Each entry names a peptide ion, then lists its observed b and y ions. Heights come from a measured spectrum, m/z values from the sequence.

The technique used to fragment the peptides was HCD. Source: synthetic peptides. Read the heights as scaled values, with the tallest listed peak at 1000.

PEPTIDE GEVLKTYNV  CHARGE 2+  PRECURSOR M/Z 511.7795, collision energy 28
productMz: 118.086, h: 250, label: y(1)
productMz: 187.071, h: 1000, label: b(2)
productMz: 232.129, h: 210, label: y(2)
productMz: 286.140, h: 490, label: b(3)
productMz: 395.193, h: 40, label: y(3)
productMz: 399.224, h: 110, label: b(4)
productMz: 418.747, h: 90, label: y(7)^2
productMz: 453.240, h: 10, label: b(8)^2
productMz: 496.240, h: 70, label: y(4)
productMz: 527.319, h: 40, label: b(5)
productMz: 624.335, h: 570, label: y(5)
productMz: 628.366, h: 90, label: b(6)
productMz: 737.419, h: 800, label: y(6)
productMz: 791.430, h: 120, label: b(7)
productMz: 836.488, h: 480, label: y(7)
productMz: 905.473, h: 200, label: b(8)

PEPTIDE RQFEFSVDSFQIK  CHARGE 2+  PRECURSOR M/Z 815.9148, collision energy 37
productMz: 147.113, h: 570, label: y(1)
productMz: 260.197, h: 350, label: y(2)
productMz: 285.167, h: 60, label: b(2)
productMz: 388.255, h: 60, label: y(3)
productMz: 398.193, h: 80, label: b(6)^2
productMz: 432.235, h: 50, label: b(3)
productMz: 447.727, h: 10, label: b(7)^2
productMz: 505.241, h: 40, label: b(8)^2
productMz: 535.324, h: 30, label: y(4)
productMz: 548.757, h: 50, label: b(9)^2
productMz: 561.278, h: 320, label: b(4)
productMz: 622.356, h: 100, label: y(5)
productMz: 708.346, h: 250, label: b(5)
productMz: 737.383, h: 30, label: y(6)
productMz: 795.378, h: 370, label: b(6)
productMz: 836.451, h: 10, label: y(7)
productMz: 894.447, h: 210, label: b(7)
productMz: 923.483, h: 20, label: y(8)
productMz: 1009.474, h: 1000, label: b(8)
productMz: 1070.552, h: 20, label: y(9)
productMz: 1096.506, h: 490, label: b(9)
productMz: 1243.574, h: 300, label: b(10)
productMz: 1371.633, h: 230, label: b(11)
productMz: 1484.717, h: 20, label: b(12)

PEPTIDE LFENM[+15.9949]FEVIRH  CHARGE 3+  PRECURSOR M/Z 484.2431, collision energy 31
productMz: 156.077, h: 940, label: y(1)
productMz: 213.135, h: 20, label: y(3)^2
productMz: 261.160, h: 360, label: b(2)
productMz: 262.669, h: 70, label: y(4)^2
productMz: 312.178, h: 670, label: y(2)
productMz: 327.190, h: 20, label: y(5)^2
productMz: 390.202, h: 50, label: b(3)
productMz: 400.724, h: 50, label: y(6)^2
productMz: 425.262, h: 760, label: y(3)
productMz: 474.242, h: 150, label: y(7)^2
productMz: 504.245, h: 120, label: b(4)
productMz: 524.330, h: 1000, label: y(4)
productMz: 531.263, h: 470, label: y(8)^2
productMz: 595.785, h: 450, label: y(9)^2
productMz: 653.373, h: 760, label: y(5)
productMz: 669.319, h: 570, label: y(10)^2
productMz: 798.349, h: 20, label: b(6)
productMz: 800.441, h: 540, label: y(6)
productMz: 947.477, h: 100, label: y(7)
productMz: 1061.520, h: 70, label: y(8)

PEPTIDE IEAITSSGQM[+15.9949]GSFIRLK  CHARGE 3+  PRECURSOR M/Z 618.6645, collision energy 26
productMz: 243.134, h: 350, label: b(2)
productMz: 314.171, h: 200, label: b(3)
productMz: 416.298, h: 20, label: y(3)
productMz: 427.255, h: 30, label: b(4)
productMz: 528.303, h: 20, label: b(5)
productMz: 576.813, h: 30, label: y(10)^2
productMz: 620.329, h: 60, label: y(11)^2
productMz: 663.845, h: 150, label: y(12)^2
productMz: 714.369, h: 540, label: y(13)^2
productMz: 770.911, h: 240, label: y(14)^2
productMz: 806.430, h: 1000, label: y(15)^2
productMz: 820.504, h: 20, label: y(7)
productMz: 870.951, h: 280, label: y(16)^2
productMz: 967.539, h: 10, label: y(8)

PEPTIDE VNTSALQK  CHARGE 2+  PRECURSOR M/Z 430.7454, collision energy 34
productMz: 147.113, h: 305, label: y(1)
productMz: 214.119, h: 631, label: b(2)
productMz: 275.171, h: 547, label: y(2)
productMz: 315.166, h: 84, label: b(3)
productMz: 388.255, h: 484, label: y(3)
productMz: 459.293, h: 421, label: y(4)
productMz: 546.325, h: 558, label: y(5)
productMz: 647.372, h: 1000, label: y(6)
productMz: 761.415, h: 769, label: y(7)

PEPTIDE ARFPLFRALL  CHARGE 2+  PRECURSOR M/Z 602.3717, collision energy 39
productMz: 132.102, h: 471, label: y(1)
productMz: 228.146, h: 235, label: b(2)
productMz: 245.186, h: 235, label: y(2)
productMz: 375.214, h: 147, label: b(3)
productMz: 444.764, h: 412, label: b(7)^2
productMz: 536.824, h: 88, label: b(9)^2
productMz: 585.351, h: 353, label: b(5)
productMz: 619.393, h: 235, label: y(5)
productMz: 732.477, h: 118, label: y(6)
productMz: 829.529, h: 1000, label: y(7)
productMz: 976.598, h: 676, label: y(8)

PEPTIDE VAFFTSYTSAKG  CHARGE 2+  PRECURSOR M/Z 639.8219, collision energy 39
productMz: 171.113, h: 1000, label: b(2)
productMz: 204.134, h: 500, label: y(2)
productMz: 275.171, h: 250, label: y(3)
productMz: 318.181, h: 240, label: b(3)
productMz: 362.203, h: 360, label: y(4)
productMz: 463.251, h: 340, label: y(5)
productMz: 626.314, h: 160, label: y(6)
productMz: 713.346, h: 200, label: y(7)
productMz: 814.394, h: 360, label: y(8)
productMz: 961.463, h: 160, label: y(9)
productMz: 1108.531, h: 60, label: y(10)
productMz: 1179.568, h: 30, label: y(11)

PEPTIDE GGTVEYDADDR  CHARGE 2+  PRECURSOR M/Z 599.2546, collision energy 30
productMz: 175.119, h: 100, label: y(1)
productMz: 216.098, h: 200, label: b(3)
productMz: 290.146, h: 210, label: y(2)
productMz: 315.166, h: 80, label: b(4)
productMz: 405.173, h: 60, label: y(3)
productMz: 476.210, h: 170, label: y(4)
productMz: 591.237, h: 230, label: y(5)
productMz: 754.300, h: 710, label: y(6)
productMz: 883.343, h: 1000, label: y(7)
productMz: 982.411, h: 120, label: y(8)

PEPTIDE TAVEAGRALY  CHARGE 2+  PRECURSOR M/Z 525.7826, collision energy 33
productMz: 173.092, h: 580, label: b(2)
productMz: 182.081, h: 90, label: y(1)
productMz: 272.160, h: 110, label: b(3)
productMz: 401.203, h: 30, label: b(4)
productMz: 522.303, h: 30, label: y(4)
productMz: 579.325, h: 280, label: y(5)
productMz: 650.362, h: 710, label: y(6)
productMz: 756.400, h: 50, label: b(8)
productMz: 779.405, h: 1000, label: y(7)
productMz: 869.484, h: 80, label: b(9)
productMz: 878.473, h: 570, label: y(8)
productMz: 949.510, h: 60, label: y(9)

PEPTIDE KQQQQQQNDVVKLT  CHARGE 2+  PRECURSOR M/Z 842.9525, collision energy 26
productMz: 233.150, h: 30, label: y(2)
productMz: 257.161, h: 30, label: b(2)
productMz: 361.245, h: 350, label: y(3)
productMz: 385.219, h: 30, label: b(3)
productMz: 449.230, h: 10, label: b(7)^2
productMz: 460.313, h: 90, label: y(4)
productMz: 506.252, h: 10, label: b(8)^2
productMz: 513.278, h: 30, label: b(4)
productMz: 559.381, h: 40, label: y(5)
productMz: 563.765, h: 220, label: b(9)^2
productMz: 613.300, h: 140, label: b(10)^2
productMz: 641.337, h: 60, label: b(5)
productMz: 662.834, h: 90, label: b(11)^2
productMz: 674.408, h: 10, label: y(6)
productMz: 726.881, h: 80, label: b(12)^2
productMz: 778.905, h: 40, label: y(13)^2
productMz: 783.423, h: 1000, label: b(13)^2
productMz: 788.451, h: 20, label: y(7)
productMz: 897.454, h: 40, label: b(7)
productMz: 916.510, h: 20, label: y(8)
productMz: 1011.497, h: 30, label: b(8)
productMz: 1044.568, h: 20, label: y(9)
productMz: 1126.524, h: 100, label: b(9)
productMz: 1172.627, h: 30, label: y(10)
productMz: 1225.592, h: 170, label: b(10)
productMz: 1300.686, h: 10, label: y(11)
productMz: 1324.660, h: 280, label: b(11)
productMz: 1428.744, h: 20, label: y(12)

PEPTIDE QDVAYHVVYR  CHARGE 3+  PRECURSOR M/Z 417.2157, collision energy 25
productMz: 175.119, h: 60, label: y(1)
productMz: 244.093, h: 30, label: b(2)
productMz: 337.193, h: 670, label: y(5)^2
productMz: 338.182, h: 90, label: y(2)
productMz: 343.161, h: 10, label: b(3)
productMz: 357.664, h: 10, label: b(6)^2
productMz: 418.724, h: 480, label: y(6)^2
productMz: 437.251, h: 400, label: y(3)
productMz: 454.243, h: 1000, label: y(7)^2
productMz: 503.777, h: 260, label: y(8)^2
productMz: 536.319, h: 530, label: y(4)
productMz: 561.291, h: 110, label: y(9)^2
productMz: 673.378, h: 160, label: y(5)
productMz: 836.441, h: 40, label: y(6)
productMz: 907.478, h: 20, label: y(7)

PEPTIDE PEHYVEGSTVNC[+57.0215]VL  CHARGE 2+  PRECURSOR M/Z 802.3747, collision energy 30
productMz: 132.102, h: 160, label: y(1)
productMz: 227.103, h: 180, label: b(2)
productMz: 231.170, h: 400, label: y(2)
productMz: 364.162, h: 350, label: b(3)
productMz: 391.201, h: 220, label: y(3)
productMz: 500.722, h: 470, label: b(9)^2
productMz: 527.225, h: 510, label: b(4)
productMz: 550.256, h: 210, label: b(10)^2
productMz: 607.278, h: 690, label: b(11)^2
productMz: 626.293, h: 840, label: b(5)
productMz: 687.293, h: 1000, label: b(12)^2
productMz: 755.336, h: 770, label: b(6)
productMz: 812.357, h: 270, label: b(7)
productMz: 899.389, h: 480, label: b(8)
productMz: 1000.437, h: 500, label: b(9)
productMz: 1077.525, h: 260, label: y(10)
productMz: 1099.505, h: 650, label: b(10)
productMz: 1213.548, h: 690, label: b(11)
productMz: 1373.579, h: 180, label: b(12)